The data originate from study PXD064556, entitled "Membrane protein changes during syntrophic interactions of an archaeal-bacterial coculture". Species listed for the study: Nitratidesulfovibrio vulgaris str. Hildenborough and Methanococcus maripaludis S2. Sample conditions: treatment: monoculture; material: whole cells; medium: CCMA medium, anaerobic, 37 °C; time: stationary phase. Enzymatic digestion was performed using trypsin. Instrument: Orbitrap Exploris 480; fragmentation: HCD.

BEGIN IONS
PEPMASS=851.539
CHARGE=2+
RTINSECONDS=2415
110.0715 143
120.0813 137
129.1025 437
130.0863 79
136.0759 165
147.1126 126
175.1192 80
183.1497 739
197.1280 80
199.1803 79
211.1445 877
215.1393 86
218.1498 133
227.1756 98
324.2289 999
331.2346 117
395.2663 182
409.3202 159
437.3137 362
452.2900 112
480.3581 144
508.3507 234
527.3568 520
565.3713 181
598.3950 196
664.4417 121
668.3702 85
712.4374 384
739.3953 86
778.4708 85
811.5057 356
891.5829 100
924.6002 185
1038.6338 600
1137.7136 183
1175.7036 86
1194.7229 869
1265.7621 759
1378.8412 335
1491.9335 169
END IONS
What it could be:
1) PILLAGVNLVNAPVIAK, very high
Modifications: none
Chemical formula: C80H140N20O20
Theoretical neutral mass: 1701.0553 Da
Intensity explained: 84%
Cleavages seen: 13 of 16
Protein: D-3-phosphoglycerate dehydrogenase (serA, Q6LWW6)
Measured neutral mass: 1701.063 Da
Specificity: one end was not made by the enzyme
Order not shown by the fragments: P1-I2, N8-L9, P13-V14
Assigned peaks: 147.1126 is y1, 218.1498 is y2, 331.2346 is y3, 527.3568 is y5, 598.3950 is y6, 712.4374 is y7, 811.5057 is y8, 1038.6338 is y10, 1194.7229 is y12, 1265.7621 is y13, 1378.8412 is y14, 1491.9335 is y15, 211.1445 is b2, 324.2289 is b3, 437.3137 is b4, 508.3507 is b5, 565.3713 is b6, 664.4417 is b7, 129.1025 is y1-H2O, 130.0863 is y1-NH3, 183.1497 is a2, 409.3202 is a4, 480.3581 is a5, 197.1280 is internal PV, 199.1803 is internal IL-CO, 227.1756 is internal IL